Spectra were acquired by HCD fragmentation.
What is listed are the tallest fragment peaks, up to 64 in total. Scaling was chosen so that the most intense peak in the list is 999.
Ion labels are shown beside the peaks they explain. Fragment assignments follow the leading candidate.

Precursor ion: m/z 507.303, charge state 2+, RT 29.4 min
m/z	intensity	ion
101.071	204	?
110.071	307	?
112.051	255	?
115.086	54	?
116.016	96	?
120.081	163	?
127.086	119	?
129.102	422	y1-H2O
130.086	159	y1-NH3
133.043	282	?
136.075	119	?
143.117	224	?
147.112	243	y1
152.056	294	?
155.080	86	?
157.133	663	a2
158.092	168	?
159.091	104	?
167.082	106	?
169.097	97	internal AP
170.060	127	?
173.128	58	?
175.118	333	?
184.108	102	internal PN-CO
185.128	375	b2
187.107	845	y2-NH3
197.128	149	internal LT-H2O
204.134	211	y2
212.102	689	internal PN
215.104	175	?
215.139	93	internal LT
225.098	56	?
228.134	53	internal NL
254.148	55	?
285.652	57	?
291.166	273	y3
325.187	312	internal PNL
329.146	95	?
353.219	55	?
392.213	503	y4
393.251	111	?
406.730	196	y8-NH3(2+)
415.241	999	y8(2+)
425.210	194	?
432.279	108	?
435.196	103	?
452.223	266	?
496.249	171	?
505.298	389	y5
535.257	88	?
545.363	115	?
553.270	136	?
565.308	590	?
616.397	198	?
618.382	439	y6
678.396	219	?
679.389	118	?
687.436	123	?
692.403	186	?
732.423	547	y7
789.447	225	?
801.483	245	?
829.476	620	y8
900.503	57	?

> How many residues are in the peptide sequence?
The peptide is 10 residues long.

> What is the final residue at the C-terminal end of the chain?
Lysine (K).

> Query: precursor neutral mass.
It comes to 1012.591 Da, via (m/z − 1.00728) × 2.

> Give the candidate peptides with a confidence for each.
LAPNLLTSGK
Estimated confidence: very strong
Also possible: none

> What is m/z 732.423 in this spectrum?
m/z 732.423 is labelled y7, which refers to the last 7 residues (NLLTSGK), charge 1+.

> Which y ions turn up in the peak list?
y1, y2, y3, y4, y5, y6, y7 and y8.

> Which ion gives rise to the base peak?
The peak at m/z 415.241 is assigned to y8(2+), which represents the last 8 residues (PNLLTSGK), charge 2+.

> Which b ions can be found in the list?
b2.